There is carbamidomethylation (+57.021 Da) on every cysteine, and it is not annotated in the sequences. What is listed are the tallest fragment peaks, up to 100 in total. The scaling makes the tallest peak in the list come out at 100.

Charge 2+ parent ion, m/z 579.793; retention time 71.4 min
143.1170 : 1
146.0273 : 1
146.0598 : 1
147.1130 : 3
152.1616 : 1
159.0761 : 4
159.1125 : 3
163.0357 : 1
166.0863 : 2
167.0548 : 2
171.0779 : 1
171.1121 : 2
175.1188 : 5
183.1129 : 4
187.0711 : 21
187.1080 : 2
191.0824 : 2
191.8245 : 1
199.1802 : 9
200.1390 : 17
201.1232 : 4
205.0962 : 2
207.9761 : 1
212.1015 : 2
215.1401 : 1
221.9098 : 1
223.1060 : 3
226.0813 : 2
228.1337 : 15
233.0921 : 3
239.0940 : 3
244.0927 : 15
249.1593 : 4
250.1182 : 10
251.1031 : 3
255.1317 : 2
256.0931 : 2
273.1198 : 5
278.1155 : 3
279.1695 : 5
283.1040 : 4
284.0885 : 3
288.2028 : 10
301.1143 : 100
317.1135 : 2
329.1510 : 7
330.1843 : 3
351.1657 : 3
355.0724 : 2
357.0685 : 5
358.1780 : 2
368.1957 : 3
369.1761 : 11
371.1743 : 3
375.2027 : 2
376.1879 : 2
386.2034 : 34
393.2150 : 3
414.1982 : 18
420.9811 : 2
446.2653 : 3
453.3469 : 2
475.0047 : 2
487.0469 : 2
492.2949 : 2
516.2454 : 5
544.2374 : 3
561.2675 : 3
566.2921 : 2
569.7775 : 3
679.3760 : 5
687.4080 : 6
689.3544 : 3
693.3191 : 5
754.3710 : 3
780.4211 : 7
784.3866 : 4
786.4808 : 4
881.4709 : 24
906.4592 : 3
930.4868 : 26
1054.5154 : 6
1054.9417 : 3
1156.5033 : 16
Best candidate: NYTTLYDLR (confident)
Modifications: none; Molecular formula: C52H79N13O17; Theoretical neutral mass: 1157.5717 Da; Matched intensity: 19%; Backbone bonds with an ion: 6 of 8; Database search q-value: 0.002; Observed mass: 1157.571 Da
Ions assigned: {"175.1188": "y1", "250.1182": "a2", "278.1155": "b2", "288.2028": "y2", "351.1657": "a3", "386.2034": "y3-NH3", "566.2921": "y4", "679.3760": "y5", "780.4211": "y6", "881.4709": "y7"}

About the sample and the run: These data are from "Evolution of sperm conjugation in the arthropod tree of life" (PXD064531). Sample conditions: organism: Cuerna striata; material: spermatostyles (pooled from several males); extract: SDS-PAGE gel slice, in-gel tryptic digest; fraction: gel slice 3. Peptides were generated by digestion with trypsin. Instrument | Orbitrap Fusion Lumos.